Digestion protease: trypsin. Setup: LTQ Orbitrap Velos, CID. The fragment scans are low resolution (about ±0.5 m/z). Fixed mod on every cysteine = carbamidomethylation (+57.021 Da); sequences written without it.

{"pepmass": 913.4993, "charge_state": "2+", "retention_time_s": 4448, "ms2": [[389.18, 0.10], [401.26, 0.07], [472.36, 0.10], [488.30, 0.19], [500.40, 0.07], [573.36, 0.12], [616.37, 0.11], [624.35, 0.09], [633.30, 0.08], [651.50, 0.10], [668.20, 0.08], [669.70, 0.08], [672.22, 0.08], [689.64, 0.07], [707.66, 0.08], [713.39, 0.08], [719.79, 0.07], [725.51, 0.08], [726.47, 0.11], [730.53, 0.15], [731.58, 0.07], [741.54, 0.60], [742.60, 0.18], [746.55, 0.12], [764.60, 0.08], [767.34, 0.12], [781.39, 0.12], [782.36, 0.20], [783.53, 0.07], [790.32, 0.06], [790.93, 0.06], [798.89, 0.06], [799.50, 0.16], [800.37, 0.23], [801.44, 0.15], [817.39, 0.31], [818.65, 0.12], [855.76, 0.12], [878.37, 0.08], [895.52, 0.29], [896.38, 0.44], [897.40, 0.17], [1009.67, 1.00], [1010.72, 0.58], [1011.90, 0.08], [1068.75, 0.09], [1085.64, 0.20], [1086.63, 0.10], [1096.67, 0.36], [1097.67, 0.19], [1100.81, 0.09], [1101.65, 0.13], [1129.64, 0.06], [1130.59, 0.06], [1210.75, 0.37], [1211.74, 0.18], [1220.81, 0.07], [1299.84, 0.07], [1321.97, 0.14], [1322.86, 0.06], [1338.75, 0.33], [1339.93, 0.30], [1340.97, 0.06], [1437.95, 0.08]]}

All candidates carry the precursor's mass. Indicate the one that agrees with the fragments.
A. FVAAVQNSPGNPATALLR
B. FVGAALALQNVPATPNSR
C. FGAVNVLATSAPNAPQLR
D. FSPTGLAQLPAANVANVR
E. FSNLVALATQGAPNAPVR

Chosen: A (FVAAVQNSPGNPATALLR).

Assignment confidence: confident
Interpreted peaks: 1009.67: y10 | 741.54: y7 | 1010.72: y10 iso1 | 1210.75: y12 | 1096.67: y11 | 1338.75: y13 | 817.39: b8 | 1339.93: y13 iso1 | 800.37: b8-NH3 | 1085.64: b11 | 1097.67: y11 iso1 | 488.30: b5 | 1211.74: y12 iso1 | 742.60: y7 iso1 | 799.50: b8-H2O | 730.53: b7 | 573.36: y5 | 616.37: b6 | 389.18: b4 | 472.36: y4 | 1086.63: b11 iso1 | 1437.95: y14 | 713.39: b7-NH3 | 401.26: y3 | 731.58: b7 iso1